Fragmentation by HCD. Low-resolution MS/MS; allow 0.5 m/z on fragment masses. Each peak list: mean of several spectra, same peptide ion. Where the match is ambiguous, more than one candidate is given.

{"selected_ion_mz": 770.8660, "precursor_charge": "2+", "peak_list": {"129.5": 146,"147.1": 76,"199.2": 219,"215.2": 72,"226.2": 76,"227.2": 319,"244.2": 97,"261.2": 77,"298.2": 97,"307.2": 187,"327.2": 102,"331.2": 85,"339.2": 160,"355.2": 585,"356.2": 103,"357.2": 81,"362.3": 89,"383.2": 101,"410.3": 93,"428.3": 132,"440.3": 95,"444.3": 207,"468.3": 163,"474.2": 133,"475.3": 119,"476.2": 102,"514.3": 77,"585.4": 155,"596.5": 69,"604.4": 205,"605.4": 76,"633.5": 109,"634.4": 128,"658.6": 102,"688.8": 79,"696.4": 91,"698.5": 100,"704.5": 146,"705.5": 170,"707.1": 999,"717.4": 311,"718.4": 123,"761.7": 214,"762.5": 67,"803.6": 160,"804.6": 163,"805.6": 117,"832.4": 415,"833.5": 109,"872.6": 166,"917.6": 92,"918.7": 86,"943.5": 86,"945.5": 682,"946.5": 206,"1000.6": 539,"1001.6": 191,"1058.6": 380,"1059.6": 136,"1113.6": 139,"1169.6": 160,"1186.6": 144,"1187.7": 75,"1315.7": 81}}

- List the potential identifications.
  GAPEQILDLC[+57.0215]HC[+57.0215]K
P(correct): 99%

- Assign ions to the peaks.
    147.1 y1 +K
  307.2 y2 +C[+57.0215]
  444.3 y3 +H
  604.4 y4 +C[+57.0215]
  717.4 y5 +L
  832.4 y6 +D
  945.5 y7 +L
  1058.6 y8 +I
  1186.6 y9 +Q
  1315.7 y10 +E
  658.6 y10^2
  707.1 y11^2 +P
  226.2 b3 +GAP
  355.2 b4 +E
  596.5 b6 +QI
  1169.6 y9-17
  327.2 a4
  356.2 b4 13C
  605.4 y4 13C
  718.4 y5 13C
  833.5 y6 13C
  946.5 y7 13C
  1059.6 y8 13C
  1187.7 y9 13C

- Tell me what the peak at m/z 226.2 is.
  Ion b3 is the peak at m/z 226.2: the first 3 residues (GAP), charge 1+.

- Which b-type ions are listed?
  b3, b4 and b6.

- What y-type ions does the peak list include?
  y1, y2, y3, y4, y5, y6, y7, y8, y9, y10 and y11.

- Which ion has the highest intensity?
  The ion y11^2 accounts for m/z 707.1: the last 11 residues (PEQILDLCHCK), charge 2+.